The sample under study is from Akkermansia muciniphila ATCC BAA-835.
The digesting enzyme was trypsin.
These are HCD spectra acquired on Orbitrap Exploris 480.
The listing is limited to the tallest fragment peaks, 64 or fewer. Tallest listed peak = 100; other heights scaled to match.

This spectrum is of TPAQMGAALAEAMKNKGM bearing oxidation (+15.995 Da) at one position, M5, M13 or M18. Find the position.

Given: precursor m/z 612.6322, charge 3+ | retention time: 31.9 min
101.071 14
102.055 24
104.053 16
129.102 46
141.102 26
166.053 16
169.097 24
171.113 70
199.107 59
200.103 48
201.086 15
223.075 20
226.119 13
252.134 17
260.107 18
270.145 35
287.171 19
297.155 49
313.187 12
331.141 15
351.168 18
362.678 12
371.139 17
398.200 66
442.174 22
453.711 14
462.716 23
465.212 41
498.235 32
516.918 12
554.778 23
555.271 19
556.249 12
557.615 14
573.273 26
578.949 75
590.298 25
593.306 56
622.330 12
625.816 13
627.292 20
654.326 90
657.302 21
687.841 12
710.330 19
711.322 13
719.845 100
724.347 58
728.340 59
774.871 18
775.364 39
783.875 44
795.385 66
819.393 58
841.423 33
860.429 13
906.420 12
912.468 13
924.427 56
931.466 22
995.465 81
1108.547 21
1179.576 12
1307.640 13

Placement on M18 fits y5 2+ at 297.155, y4 at 465.212 and y5 at 593.306; placement on M13 does not. There is a fit between y13 2+ at 654.326, y7 at 795.385 and y9 at 995.465 and M18, and none between y13 2+ at 654.326, y7 at 795.385 and y9 at 995.465 and M5. The site is M18: TPAQMGAALAEAMKNKGM(ox).

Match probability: 99%
Peak identities:
  166.053 y1
  223.075 y2
  351.168 y3
  465.212 y4
  593.306 y5
  297.155 y5 2+
  724.347 y6
  362.678 y6 2+
  795.385 y7
  924.427 y8
  462.716 y8 2+
  995.465 y9
  498.235 y9 2+
  1108.547 y10
  554.778 y10 2+
  1179.576 y11
  590.298 y11 2+
  625.816 y12 2+
  1307.640 y13
  654.326 y13 2+
  719.845 y14 2+
  783.875 y15 2+
  819.393 y16 2+
  578.949 y17 3+
  199.107 b2
  270.145 b3
  398.200 b4
  657.302 b7
  728.340 b8
  841.423 b9
  912.468 b10
  287.171 y3-CH4SO
  860.429 y8-CH4SO
  906.420 y8-H2O
  453.711 y8-H2O 2+
  931.466 y9-CH4SO
  622.330 y13-CH4SO 2+
  687.841 y14-CH4SO 2+
  774.871 y15-H2O 2+
  775.364 y15-NH3 2+
  252.134 b3-H2O
  710.330 b8-H2O
  171.113 a2
  141.102 internal PA-CO
  169.097 internal PA
  200.103 internal AQ
  201.086 internal AE
  260.107 internal QM
  313.187 internal GAAL
  331.141 internal AQM
  101.071 imm. Q
  102.055 imm. E
  104.053 imm. M